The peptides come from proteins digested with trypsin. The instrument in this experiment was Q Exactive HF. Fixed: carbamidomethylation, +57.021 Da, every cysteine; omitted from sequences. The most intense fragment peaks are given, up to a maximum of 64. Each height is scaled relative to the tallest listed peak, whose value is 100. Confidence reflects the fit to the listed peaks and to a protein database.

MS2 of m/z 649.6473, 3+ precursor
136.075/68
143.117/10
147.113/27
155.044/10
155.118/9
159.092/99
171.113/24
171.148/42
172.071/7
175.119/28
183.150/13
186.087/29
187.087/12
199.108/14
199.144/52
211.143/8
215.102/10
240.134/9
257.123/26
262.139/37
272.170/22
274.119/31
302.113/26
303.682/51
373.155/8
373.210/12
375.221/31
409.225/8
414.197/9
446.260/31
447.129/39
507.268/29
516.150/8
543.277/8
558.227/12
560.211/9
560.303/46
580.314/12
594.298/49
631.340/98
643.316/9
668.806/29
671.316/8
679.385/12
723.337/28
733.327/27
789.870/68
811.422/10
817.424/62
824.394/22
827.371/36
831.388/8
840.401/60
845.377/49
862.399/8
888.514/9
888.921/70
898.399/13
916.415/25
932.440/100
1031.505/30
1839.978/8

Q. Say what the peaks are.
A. int(AV-CO) = 143.117, y1 = 147.113, imm W = 159.092, int(AV) = 171.113, a2 = 171.148, int(GGG) = 172.071, int(AN) = 186.087, b2 = 199.144, int(VD) = 215.102, int(ANA) = 257.123, y2 = 262.139, int(IC) = 274.119, int(DW) = 302.113, y3 = 375.221, int(NALD) = 414.197, y4 = 446.260, y5-NH3 = 543.277, y5 = 560.303, y6 = 631.340, b7 = 643.316, y7 = 817.424, b9-H2O = 827.371, b9 = 845.377, b10-H2O = 898.399, b10 = 916.415, y8 = 932.440, y9 = 1031.505

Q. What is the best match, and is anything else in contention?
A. VVICGGGDSAVDWANALDK
Match probability: 99%